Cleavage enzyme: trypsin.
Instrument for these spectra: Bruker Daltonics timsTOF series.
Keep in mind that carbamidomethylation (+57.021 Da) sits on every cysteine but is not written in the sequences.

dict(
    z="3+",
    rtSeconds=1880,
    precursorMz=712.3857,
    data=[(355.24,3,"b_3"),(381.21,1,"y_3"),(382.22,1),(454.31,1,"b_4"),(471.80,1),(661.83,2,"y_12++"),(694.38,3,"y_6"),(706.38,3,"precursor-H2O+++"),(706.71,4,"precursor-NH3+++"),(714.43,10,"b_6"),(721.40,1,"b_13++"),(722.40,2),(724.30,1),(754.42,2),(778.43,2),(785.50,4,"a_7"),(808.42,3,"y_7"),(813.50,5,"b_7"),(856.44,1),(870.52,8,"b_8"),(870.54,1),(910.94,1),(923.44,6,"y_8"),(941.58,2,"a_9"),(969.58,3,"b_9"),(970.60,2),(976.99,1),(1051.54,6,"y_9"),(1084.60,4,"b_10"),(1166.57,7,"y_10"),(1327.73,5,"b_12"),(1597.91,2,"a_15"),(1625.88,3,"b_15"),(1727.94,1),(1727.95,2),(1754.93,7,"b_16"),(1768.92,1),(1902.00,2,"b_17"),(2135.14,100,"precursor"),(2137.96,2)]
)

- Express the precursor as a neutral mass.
  2134.135 Da, where the mass equals 3 times (m/z − 1.00728).

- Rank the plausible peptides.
  VVRVPYVGVDKDNLAEFSK
Conf.: 99%

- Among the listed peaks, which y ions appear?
  y3, y6, y7, y8, y9, y10 and y12.

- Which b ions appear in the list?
  b3, b4, b6, b7, b8, b9, b10, b12, b13, b15, b16 and b17.

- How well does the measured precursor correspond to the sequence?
  That is an error of -3.3 ppm, since the calculated m/z is 712.3880.

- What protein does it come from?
  D-galactose/methyl-galactoside binding periplasmic protein MglB (mglB, P0AEE5, Escherichia coli), residues 313 to 331.